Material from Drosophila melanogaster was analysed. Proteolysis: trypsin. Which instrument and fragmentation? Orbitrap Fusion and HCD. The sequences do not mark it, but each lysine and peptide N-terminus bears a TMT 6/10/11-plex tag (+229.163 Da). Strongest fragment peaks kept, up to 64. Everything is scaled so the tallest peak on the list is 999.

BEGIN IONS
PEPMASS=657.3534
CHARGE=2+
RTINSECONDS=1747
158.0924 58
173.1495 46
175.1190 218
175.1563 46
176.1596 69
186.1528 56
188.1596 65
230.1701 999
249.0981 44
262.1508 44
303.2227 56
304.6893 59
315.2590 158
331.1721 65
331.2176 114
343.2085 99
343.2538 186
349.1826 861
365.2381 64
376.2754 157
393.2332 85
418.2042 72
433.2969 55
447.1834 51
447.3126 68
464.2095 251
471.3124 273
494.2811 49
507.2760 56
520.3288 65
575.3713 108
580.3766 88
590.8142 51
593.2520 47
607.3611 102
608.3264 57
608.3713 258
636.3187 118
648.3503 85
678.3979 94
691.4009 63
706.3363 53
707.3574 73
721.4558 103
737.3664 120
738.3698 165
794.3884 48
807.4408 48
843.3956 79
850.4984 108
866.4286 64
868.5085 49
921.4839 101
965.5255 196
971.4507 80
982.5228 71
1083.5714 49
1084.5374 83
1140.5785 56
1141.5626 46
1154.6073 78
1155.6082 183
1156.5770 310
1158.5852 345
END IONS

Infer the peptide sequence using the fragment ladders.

The neutral mass is 1312.692 Da for the 2+ precursor at m/z 657.3534.

y series from the C-terminal end, starting value H2O + H+ (19.018):
y1 175.1190: +156.1012 = R
y2 262.1508: +87.0318 = S
y3 349.1826: +87.0318 = S
y4 464.2095: +115.0269 = D
y5 593.2520: +129.0425 = E
y6 706.3363: +113.0843 = L/I
y7 843.3956: +137.0593 = H
y8 971.4507: +128.0551 = Q
From the final y ion to the full peptide (MH+): 342.25 = L/I with the terminal +229.16

b series read N-terminus first; origin at a proton (1.007):
b1 343.2538: +342.2465 = L/I with the terminal +229.16
b2 471.3124: +128.0586 = Q
b3 608.3713: +137.0589 = H
b4 721.4558: +113.0845 = L/I
b5 850.4984: +129.0426 = E
b6 965.5255: +115.0271 = D
Spacing between the final b ion and MH+ minus water: 330.16 = a stretch that the mass alone does not identify

The matching peptide is IQHLEDSSR; 1312.694 Da is its calculated mass. Telling L from I takes more than these masses.

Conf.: 0.99
Interpreted peaks: 158.0924 is y1-NH3+, 175.1190 is y1+, 230.1701 is intact tag, 262.1508 is y2+, 315.2590 is a1+, 331.1721 is y3-H2O+, 343.2538 is b1+, 349.1826 is y3+, 447.1834 is y4-NH3+, 464.2095 is y4+, 471.3124 is b2+, 580.3766 is a3+, 593.2520 is y5+, 608.3713 is b3+, 648.3503 is precursor-H2O++, 706.3363 is y6+, 721.4558 is b4+, 843.3956 is y7+, 850.4984 is b5+, 965.5255 is b6+, 971.4507 is y8+